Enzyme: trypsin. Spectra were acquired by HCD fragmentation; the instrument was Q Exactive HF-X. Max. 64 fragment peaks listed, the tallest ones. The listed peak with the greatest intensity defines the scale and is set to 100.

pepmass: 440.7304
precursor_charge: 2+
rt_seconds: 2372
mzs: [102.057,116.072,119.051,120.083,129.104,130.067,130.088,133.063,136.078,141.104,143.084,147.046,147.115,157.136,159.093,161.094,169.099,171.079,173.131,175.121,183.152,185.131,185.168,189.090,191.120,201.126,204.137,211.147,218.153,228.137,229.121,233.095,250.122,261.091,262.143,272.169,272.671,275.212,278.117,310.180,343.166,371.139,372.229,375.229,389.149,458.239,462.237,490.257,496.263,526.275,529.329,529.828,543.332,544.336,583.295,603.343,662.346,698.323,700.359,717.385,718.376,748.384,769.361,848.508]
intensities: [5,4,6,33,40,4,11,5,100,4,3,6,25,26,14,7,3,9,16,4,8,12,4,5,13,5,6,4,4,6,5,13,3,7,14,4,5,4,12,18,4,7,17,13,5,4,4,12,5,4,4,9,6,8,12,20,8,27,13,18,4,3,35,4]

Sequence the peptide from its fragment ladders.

Converting the precursor at m/z 440.7304 (2+) to neutral mass gives 879.446 Da.

Reading the y ions from the C-terminus, with water plus a proton (19.018) as the start:
y1 147.115: +128.097 = K
y2 262.143: +115.028 = D
y3 375.229: +113.086 = L/I
y4 490.257: +115.028 = D
y5 603.343: +113.086 = L/I
y6 717.385: +114.042 = N
What remains between the final y ion and the whole peptide (MH+)? 163.07 = Y

The matched peptide is YNLDLDK, calculated mass 879.434 Da. The steps do not tell L from I, so the letters chosen there are not shown by the ladders.

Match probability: 99%
Ion assignments: {"y1": 147.115, "y2": 262.143, "y3": 375.229, "y4": 490.257, "y5": 603.343, "y6": 717.385, "b2": 278.117, "y1-H2O": 129.104, "y1-NH3": 130.088, "y6-NH3": 700.359, "b2-NH3": 261.091, "a2": 250.122, "internal NLD": 343.166, "Imm-Y": 136.078}